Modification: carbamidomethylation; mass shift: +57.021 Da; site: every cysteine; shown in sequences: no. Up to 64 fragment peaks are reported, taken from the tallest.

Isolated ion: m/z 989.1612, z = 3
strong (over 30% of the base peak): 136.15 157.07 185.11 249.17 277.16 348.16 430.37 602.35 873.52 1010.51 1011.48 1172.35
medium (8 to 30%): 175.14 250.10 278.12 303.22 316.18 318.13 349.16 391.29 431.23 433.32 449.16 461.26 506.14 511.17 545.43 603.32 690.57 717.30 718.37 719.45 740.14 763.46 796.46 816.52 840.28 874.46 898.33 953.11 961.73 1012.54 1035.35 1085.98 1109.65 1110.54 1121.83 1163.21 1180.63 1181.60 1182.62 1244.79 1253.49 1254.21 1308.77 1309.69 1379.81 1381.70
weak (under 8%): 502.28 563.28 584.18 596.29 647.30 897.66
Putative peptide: AIYLYTATFQDAEVAQAVHGVDGDLAAR
Assignment confidence: very strong
Theoretical neutral mass: 2964.4618 Da
Precursor mass error: +0.0 ppm
Cleavages seen: 20 of 27
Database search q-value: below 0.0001
Source protein: Broad-specificity linear acyl-CoA dehydrogenase FadE5 (fadE5, Q3L887)
Precursor neutral mass: 2964.462 Da
Order not shown by the fragments: A1-I2, Y5-A7, Q10-D11, A12-E13, L25-A27
Matched peaks: {"Y immonium": 136.15, "b3": 348.16, "y9": 873.52, "y10": 1010.51, "y4": 430.37, "y6": 602.35, "y10 isotope": 1011.48, "b2": 185.11, "a2 or y1-H2O": 157.07, "y12": 1180.63, "y17^2": 840.28, "b4": 461.26, "y9 isotope": 874.46, "y14^2 or y20^3": 690.57, "y21^2": 1085.98, "y11": 1109.65, "y20^2": 1035.35, "y14": 1379.81, "y19^2": 961.73, "y8": 816.52, "y24^2": 1253.49, "y1": 175.14, "y7": 717.30, "y15^2": 740.14, "a4": 433.32, "y11 isotope": 1110.54, "y6 isotope": 603.32, "y13": 1308.77, "y5": 545.43, "y4 isotope": 431.23, "b22^2": 1182.62, "y12 isotope": 1181.60, "b7": 796.46, "a5": 596.29, "y6-H2O": 584.18}

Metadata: Source organism: Mycolicibacterium smegmatis. Conditions of this sample: material: whole cells; medium: Middlebrook 7H9; time: mid-exponential phase (OD600 0.8); genotype: wild type. Cleaved with trypsin. Run on Orbitrap Fusion. Low-resolution MS/MS; allow 0.5 m/z on fragment masses.